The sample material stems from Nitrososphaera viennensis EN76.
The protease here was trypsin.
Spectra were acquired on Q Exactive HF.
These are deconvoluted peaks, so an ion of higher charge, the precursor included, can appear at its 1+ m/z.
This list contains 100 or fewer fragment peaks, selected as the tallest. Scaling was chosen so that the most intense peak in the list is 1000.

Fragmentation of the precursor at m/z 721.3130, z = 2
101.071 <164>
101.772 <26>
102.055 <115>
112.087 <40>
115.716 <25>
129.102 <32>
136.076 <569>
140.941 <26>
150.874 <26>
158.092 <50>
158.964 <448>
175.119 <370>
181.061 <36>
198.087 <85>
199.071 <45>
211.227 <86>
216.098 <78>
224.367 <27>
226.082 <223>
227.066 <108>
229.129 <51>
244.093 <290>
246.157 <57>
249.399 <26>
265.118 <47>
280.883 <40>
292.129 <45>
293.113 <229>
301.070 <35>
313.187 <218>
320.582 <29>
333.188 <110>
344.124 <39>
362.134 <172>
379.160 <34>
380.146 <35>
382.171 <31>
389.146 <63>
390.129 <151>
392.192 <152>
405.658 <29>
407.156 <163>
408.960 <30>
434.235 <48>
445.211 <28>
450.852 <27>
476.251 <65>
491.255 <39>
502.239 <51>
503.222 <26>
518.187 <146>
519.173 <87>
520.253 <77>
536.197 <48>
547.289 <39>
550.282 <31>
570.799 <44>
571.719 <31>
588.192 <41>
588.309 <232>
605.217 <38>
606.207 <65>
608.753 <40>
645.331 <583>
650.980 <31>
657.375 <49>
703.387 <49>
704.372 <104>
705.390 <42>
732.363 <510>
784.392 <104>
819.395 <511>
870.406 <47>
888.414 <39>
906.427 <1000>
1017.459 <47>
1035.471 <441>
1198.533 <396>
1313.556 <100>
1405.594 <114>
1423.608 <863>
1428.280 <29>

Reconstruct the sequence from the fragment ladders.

The neutral mass is 1440.611 Da for the 2+ precursor at m/z 721.3130.

The y ions, taken from the C-terminus, build up from water plus a proton (19.018):
y1 175.119: +156.101 = R
y2 246.157: +71.038 = A
y3 333.188: +87.031 = S
y4 434.235: +101.047 = T
y5 491.255: +57.020 = G
y6 588.309: +97.054 = P
y7 645.331: +57.022 = G
y8 732.363: +87.032 = S
y9 819.395: +87.032 = S
y10 906.427: +87.032 = S
y11 1035.471: +129.044 = E
y12 1198.533: +163.062 = Y
y13 1313.556: +115.023 = D
Last y ion to MH+: 128.06 = Q

Reading the b ions from the N-terminus, with a proton (1.007) as the start:
b2 244.093: +243.086 = tentatively D + Q, or E + N, or G + W, order unknown
b3 407.156: +163.063 = Y
b4 536.197: +129.041 = E

The peptide comes out as QDYESSSGPGTSAR, calculated mass 1440.612 Da.

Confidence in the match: 99%
Peak labels: a1+ 101.071; imm(E) 102.055; imm(R-NH3) 112.087; imm(Y) 136.076; y1-NH3+ 158.092; y1+ 175.119; a2+ 216.098; b2-H2O+ 226.082; b2-NH3+ 227.066; y2-NH3+ 229.129; b2+ 244.093; y2+ 246.157; int YE-CO 265.118; int YE 293.113; y3+ 333.188; int YES-H2O 362.134; a3+ 379.160; int YES 380.146; b3-H2O+ 389.146; b3-NH3+ 390.129; b3+ 407.156; y4+ 434.235; y5+ 491.255; b4-H2O+ 518.187; b4-NH3+ 519.173; b4+ 536.197; y6+ 588.309; b5-H2O+ 605.217; b5-NH3+ 606.207; y7+ 645.331; y8+ 732.363; y9+ 819.395; y10-H2O+ 888.414; y10+ 906.427; y11-H2O+ 1017.459; y11+ 1035.471; y12+ 1198.533; y13+ 1313.556